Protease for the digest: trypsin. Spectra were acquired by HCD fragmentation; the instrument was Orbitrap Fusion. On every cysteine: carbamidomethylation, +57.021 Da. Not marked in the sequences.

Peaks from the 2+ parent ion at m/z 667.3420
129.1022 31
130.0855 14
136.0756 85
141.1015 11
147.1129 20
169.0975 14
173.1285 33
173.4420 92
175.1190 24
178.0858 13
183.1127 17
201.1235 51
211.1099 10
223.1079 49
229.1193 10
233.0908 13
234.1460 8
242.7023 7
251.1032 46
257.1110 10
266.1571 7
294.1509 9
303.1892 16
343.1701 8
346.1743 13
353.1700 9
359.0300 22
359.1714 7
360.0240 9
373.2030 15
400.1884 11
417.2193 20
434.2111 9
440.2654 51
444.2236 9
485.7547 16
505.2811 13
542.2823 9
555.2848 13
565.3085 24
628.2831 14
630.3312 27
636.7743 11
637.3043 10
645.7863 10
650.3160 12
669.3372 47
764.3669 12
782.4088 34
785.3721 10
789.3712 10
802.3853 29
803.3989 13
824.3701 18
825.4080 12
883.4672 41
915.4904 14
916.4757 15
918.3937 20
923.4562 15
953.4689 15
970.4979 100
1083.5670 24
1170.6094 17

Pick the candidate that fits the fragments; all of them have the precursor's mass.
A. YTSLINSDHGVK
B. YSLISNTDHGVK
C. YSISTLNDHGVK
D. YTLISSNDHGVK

C fits best. b and y ions with a match: 4 for A, 8 for B, 11 for C and 5 for D.

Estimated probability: 99%
Fragment annotation:
y1-H2O+	129.1022
y1-NH3+	130.0855
Y immonium	136.0756
y1+	147.1129
internal-SI-CO	173.1285
internal-SI-H2O	183.1127
internal-SI	201.1235
a2+	223.1079
b2-H2O+	233.0908
b2+	251.1032
b3-H2O+	346.1743
y4+	440.2654
y9++	485.7547
y5+	555.2848
y6+	669.3372
y7+	782.4088
y8+	883.4672
y9-NH3+	953.4689
y9+	970.4979
y10+	1083.5670
y11+	1170.6094